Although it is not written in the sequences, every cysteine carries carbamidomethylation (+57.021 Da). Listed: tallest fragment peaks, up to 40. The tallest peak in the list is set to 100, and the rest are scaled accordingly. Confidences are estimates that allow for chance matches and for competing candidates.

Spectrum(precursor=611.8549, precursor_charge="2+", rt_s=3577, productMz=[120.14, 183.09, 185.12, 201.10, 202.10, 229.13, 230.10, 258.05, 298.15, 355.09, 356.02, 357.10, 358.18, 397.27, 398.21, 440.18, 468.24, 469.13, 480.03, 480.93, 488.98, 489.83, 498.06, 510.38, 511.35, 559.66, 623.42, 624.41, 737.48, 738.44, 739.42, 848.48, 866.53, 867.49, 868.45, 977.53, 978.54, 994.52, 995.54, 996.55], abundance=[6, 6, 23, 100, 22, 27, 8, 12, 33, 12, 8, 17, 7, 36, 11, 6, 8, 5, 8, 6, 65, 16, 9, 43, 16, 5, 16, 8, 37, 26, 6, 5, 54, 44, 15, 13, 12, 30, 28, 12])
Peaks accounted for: 185.12 is y1; 298.15 is y2; 397.27 is y3; 510.38 is y4; 623.42 is y5; 737.48 is y6; 866.53 is y7; 994.52 is y8; 498.06 is y8 2+; 229.13 is b2; 357.10 is b3; 848.48 is y7-H2O; 977.53 is y8-NH3; 488.98 is y8-H2O 2+; 468.24 is b4-H2O; 201.10 is a2; 398.21 is y3 isotope; 511.35 is y4 isotope; 624.41 is y5 isotope
Candidates:
- DLQENLLVLR(+10) [99%]
Elemental formula: C47[13C]6H93N11[15N]4O17 | Monoisotopic mass: 1221.6957 Da | Bond coverage: 8 of 9 | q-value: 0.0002 | From protein: DNA-directed RNA polymerase II subunit RPB1 (RPO21, P04050) | Organism: Saccharomyces cerevisiae | Stretches of unproven order: D1-L2

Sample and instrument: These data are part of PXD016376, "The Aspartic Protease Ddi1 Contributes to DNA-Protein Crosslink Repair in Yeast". The sample material stems from Saccharomyces cerevisiae. Sample details: material: chromatin fraction. enzyme=trypsin. These are HCD spectra acquired on Orbitrap Fusion. Expect fragment mass errors of up to 0.5 m/z.